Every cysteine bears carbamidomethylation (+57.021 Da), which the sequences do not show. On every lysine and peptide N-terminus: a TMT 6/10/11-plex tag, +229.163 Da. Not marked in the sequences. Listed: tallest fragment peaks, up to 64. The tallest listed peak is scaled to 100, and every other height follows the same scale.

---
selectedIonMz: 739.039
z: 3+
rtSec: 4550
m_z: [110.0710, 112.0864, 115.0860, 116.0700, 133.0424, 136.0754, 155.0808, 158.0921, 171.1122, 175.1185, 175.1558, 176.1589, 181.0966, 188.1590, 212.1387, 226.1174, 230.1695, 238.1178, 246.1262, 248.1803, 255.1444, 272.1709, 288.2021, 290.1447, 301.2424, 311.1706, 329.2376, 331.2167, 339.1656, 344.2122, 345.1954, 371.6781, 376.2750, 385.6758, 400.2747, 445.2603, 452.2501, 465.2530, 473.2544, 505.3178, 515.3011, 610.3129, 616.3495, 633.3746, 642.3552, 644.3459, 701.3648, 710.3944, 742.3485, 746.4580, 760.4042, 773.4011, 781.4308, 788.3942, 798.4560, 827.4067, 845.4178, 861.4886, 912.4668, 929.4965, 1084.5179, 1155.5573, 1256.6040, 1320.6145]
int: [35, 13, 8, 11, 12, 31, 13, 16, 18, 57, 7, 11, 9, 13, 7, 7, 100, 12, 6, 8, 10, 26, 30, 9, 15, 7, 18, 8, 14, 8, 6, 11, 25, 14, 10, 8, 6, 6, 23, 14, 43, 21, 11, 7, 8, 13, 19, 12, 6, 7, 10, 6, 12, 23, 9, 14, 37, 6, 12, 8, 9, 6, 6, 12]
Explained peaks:
mz,ion
175.1185,y1
272.1709,y2
798.4560,y7
929.4965,y8
465.2530,y8 2+
329.2376,b1
400.2747,b2
515.3011,b3
644.3459,b4
701.3648,b5
788.3942,b6
845.4178,b7
158.0921,y1-NH3
255.1444,y2-NH3
710.3944,y6-NH3
781.4308,y7-NH3
912.4668,y8-NH3
1084.5179,y10-NH3
1155.5573,y11-NH3
1256.6040,y12-NH3
827.4067,b7-H2O
301.2424,a1
616.3495,a4
760.4042,a6
112.0864,Imm-R-NH3
230.1695,whole tag
Putative IDs:
- VADEGSGPTAGDMAGLERPR: 99%
Elemental formula: C88[13C]4H152N27[15N]O33S; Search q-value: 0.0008; Protein: Uncharacterized protein KIAA1671 (KIAA1671, Q9BY89); Position in protein: 301-320; Taxon: Homo sapiens

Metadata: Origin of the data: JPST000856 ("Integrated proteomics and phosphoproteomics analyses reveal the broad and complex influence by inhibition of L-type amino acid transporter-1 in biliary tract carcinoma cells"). Source species: Homo sapiens. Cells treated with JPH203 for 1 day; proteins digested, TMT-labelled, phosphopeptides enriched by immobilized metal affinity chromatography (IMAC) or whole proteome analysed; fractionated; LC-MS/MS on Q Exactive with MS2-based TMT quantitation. Sample conditions: strain: KKU-100; material: biliary tract cancer cells; extract: whole proteome. The digestion used trypsin. The mass spectrometer used for acquisition was Q Exactive.